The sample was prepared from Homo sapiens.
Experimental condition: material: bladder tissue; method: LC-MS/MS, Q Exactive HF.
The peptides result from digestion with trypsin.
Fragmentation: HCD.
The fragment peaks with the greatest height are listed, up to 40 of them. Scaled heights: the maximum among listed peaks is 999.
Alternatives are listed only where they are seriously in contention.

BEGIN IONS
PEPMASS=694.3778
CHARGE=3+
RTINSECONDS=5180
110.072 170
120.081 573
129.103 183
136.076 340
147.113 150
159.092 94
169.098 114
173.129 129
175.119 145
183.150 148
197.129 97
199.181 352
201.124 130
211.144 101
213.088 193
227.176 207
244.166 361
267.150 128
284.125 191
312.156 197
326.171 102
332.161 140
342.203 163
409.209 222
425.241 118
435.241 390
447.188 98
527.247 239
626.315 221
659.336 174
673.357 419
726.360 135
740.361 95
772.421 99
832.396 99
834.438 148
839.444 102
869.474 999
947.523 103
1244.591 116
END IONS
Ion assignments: 147.113 [y1 +K] | 244.166 [y2 +P] | 659.336 [y6] | 772.421 [y7 +L] | 869.474 [y8 +P] | 435.241 [y8 2+] | 227.176 [b2 +IL] | 342.203 [b3 +D] | 673.357 [b6 +PAY] | 129.103 [y1-H2O] | 199.181 [a2] | 169.098 [internal PA] | 183.150 [internal LP-CO] | 197.129 [internal VP] | 211.144 [internal LP] | 213.088 [internal DP] | 284.125 [internal DPA] | 312.156 [internal DVP] | 326.171 [internal LDP] | 332.161 [internal PAY] | 447.188 [internal DPAY] | 527.247 [internal PLNSD] | 626.315 [internal PLNSDV] | 136.076 [immonium Y]
Candidate: ILDPAYPDITLPLNSDVPK (confidence 0.90)
Mods: none | Elemental formula: C96H153N21O30 | Error: +1.1 ppm | Cleavages seen: 8 of 18 | Protein match: Ubiquitin conjugation factor E4 B (UBE4B, O95155) | Order taken from the database: P4-Y6, P7-L11, N14-V17